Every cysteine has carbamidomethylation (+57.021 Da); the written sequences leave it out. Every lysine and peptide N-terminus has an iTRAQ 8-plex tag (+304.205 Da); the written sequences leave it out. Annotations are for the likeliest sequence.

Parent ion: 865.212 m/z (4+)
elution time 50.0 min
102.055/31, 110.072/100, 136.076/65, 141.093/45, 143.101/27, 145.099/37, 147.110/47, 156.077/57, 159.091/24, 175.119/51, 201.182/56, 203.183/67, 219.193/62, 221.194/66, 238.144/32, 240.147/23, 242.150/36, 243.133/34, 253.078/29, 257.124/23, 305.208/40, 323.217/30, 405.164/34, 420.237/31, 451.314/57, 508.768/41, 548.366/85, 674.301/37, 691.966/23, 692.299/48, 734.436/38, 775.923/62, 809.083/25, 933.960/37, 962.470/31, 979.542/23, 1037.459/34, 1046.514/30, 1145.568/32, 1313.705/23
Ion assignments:
ion	m/z
imm(H)	110.07
y2+	548.37
y1+	451.31
y4+	734.44
imm(E)	102.06
b16+++	809.08
imm(W)	159.09
Top hit: TVDLGDKGEIIM[Oxidation]DHFEWLGEPK (0.60) / another sequence or form (0.40)
Neutral mass: 3456.819 Da

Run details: Sampled organism(s): Penaeus vannamei. Experimental condition: material: hepatopancreas; treatment: white spot syndrome virus infection; time: 12 h post infection. Protein cleavage by trypsin. What were the spectra measured on? Q Exactive HF.